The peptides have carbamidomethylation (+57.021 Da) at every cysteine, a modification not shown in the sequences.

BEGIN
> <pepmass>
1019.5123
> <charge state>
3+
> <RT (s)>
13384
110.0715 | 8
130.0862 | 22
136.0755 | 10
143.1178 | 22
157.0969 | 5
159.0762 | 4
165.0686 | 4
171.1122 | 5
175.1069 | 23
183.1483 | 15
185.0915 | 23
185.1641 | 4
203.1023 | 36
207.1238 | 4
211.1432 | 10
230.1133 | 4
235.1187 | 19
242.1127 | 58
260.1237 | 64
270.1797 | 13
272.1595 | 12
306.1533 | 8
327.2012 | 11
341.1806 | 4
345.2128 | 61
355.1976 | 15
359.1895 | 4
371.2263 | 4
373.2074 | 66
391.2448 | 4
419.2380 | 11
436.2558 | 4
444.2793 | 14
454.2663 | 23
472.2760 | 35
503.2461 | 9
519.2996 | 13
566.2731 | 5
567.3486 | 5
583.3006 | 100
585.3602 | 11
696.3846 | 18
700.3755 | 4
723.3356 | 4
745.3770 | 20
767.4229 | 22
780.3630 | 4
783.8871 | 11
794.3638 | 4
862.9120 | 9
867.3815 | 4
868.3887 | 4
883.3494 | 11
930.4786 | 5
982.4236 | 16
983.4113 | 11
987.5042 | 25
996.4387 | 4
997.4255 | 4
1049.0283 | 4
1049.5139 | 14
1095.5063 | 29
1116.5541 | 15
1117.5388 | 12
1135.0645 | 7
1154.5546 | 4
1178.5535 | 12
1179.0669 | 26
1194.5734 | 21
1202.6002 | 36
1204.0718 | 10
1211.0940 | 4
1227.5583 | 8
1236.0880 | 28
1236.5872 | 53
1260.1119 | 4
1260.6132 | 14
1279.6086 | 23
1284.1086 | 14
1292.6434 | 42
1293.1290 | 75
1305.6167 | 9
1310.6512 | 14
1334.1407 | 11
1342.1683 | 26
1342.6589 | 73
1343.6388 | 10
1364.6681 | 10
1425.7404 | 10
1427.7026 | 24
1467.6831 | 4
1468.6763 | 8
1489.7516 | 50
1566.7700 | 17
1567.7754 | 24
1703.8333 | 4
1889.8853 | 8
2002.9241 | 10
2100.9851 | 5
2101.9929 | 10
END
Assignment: TTGIVLDSGDGVTHNVPIYEGYALPHAIM(ox) (highly likely)
Modified residues: oxidation on M29; Matched intensity: 57%; Backbone bonds with an ion: 11 of 28
Marked peaks:
- y10, 1117.5388
- y15, 1703.8333
- y19²⁺, 1049.5139
- y22²⁺, 1179.0669
- y23²⁺, 1236.5872
- y24²⁺, 1293.1290
- y25²⁺, 1342.6589
- y27²⁺, 1427.7026
- b2, 203.1023
- b3, 260.1237
- b4, 373.2074
- b5, 472.2760
- b6, 585.3602
- b7, 700.3755
- b15, 1467.6831
- b16, 1566.7700
- b16²⁺, 783.8871
- y23-H2O²⁺, 1227.5583
- y24-H2O²⁺, 1284.1086
- y25-CH4SO²⁺, 1310.6512
- y25-NH3²⁺, 1334.1407
- b2-H2O, 185.0915
- b3-H2O, 242.1127
- b4-H2O, 355.1976
- b5-H2O, 454.2663
- b6-H2O, 567.3486
- a2, 175.1069
- a4, 345.2128
- a5, 444.2793
- internal-GI-CO, 143.1178
- internal-GV, 157.0969
- internal-TG, 159.0762
- internal-GI, 171.1122
- internal-PI-CO, 183.1483
- internal-PH-CO, 207.1238
- internal-PI, 211.1432
- internal-PH, 235.1187
- internal-GIV, 270.1797
- internal-TGI, 272.1595
- internal-PHA, 306.1533
- internal-TGIV, 371.2263
- internal-ALPH, 419.2380
- internal-PIYE, 503.2461
- internal-PIYEGY, 723.3356
- H immonium, 110.0715
- Y immonium, 136.0755
- b16 iso1, 1567.7754

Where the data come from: Taxonomy: Homo sapiens. The sample: fraction: 01. The spectra were recorded with HCD fragmentation.